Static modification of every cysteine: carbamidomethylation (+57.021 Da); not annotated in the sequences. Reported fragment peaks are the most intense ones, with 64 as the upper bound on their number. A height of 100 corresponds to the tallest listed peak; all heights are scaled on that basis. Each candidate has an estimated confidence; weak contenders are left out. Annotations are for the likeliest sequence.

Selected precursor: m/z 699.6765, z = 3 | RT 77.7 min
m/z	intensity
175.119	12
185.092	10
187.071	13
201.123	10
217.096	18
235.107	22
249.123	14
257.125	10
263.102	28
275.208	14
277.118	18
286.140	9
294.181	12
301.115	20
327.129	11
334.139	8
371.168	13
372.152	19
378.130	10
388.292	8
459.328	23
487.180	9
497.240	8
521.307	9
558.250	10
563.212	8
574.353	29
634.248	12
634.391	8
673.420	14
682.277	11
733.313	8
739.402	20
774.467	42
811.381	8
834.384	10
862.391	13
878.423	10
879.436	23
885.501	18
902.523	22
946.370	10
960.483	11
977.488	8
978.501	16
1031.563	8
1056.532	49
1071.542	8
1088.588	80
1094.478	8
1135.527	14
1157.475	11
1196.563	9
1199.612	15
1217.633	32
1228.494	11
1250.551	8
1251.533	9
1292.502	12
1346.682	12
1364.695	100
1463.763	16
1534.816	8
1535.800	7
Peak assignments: y2 +KK (275.208), y3 +L (388.292), y4 +A (459.328), y5 +D (574.353), y6 +V (673.420), y7 +T (774.467), y8 +Q (902.523), y9 +E (1031.563), y10 +G (1088.588), y11 +E (1217.633), y12 +F (1364.695), y13 +V (1463.763), y14 +A (1534.816), b2 +FD (263.102), b3 +D (378.130), b5 +GQ (563.212), b6 +A (634.248), b7 +V (733.313), y8-17 (885.501), y11-18 (1199.612), y12-18 (1346.682), a2 (235.107), int(EG) (187.071), int(TV) (201.123), int(FE-28) (249.123), int(GQA) (257.125), int(FE) (277.118), int(VDA) (286.140), int(DGQ) (301.115), int(FEG) (334.139), int(DGQA) (372.152)
Top candidate: FDDGQAVFEGEQTVDALKK
Estimated probability: 0.99
Modifications: none
Elemental formula: C92H141N23O33
Calculated mass: 2096.0062 Da
Error: +0.7 ppm
Cleavages seen: 15 of 18
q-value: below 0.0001
Protein: protein disulfide-isomerase (g.27572, A0A1B6FNJ8)
Position in protein: 206-224
Neutral mass: 2096.008 Da
Residues whose order the peaks leave open: F1-D2, G4-Q5

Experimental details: The sample: organism: Cuerna striata; material: spermatostyles (pooled from several males); extract: SDS-PAGE gel slice, in-gel tryptic digest; fraction: gel slice 3. Digestion protease: trypsin. The instrument was Orbitrap Fusion Lumos.